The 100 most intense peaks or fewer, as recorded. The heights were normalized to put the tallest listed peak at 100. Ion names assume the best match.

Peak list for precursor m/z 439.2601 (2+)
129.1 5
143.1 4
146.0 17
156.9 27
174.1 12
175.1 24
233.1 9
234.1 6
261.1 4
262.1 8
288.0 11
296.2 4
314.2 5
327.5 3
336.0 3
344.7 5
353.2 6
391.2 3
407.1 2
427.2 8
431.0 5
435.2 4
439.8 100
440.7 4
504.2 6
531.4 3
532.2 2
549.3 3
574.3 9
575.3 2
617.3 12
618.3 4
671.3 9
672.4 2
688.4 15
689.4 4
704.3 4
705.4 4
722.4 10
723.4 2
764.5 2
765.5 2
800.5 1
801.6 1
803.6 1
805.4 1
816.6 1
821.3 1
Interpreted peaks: 175.1 -> y_1; 262.1 -> y_2; 391.2 -> y_3; 504.2 -> y_4; 617.3 -> y_5; 764.5 -> y_6; 261.1 -> b_2; 156.9 -> y_1-18; 233.1 -> a_2; 618.3 -> y_5 13C
Best candidate: LFILESR - 0.99
Calculated monoisotopic mass: 876.5069 Da
Error: -1.4 ppm
Matched intensity: 26%
Precursor neutral mass: 876.506 Da
Order taken from the database: none

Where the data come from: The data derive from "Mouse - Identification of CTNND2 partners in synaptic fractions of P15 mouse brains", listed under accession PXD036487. The sample under study is from Mus musculus. Experimental condition: strain: Swiss; material: brain synaptic membrane fraction; time: postnatal day 15. Peptides were generated by digestion with trypsin. How were the spectra acquired? On Orbitrap Fusion, using HCD. Expect fragment mass errors of up to 0.5 m/z.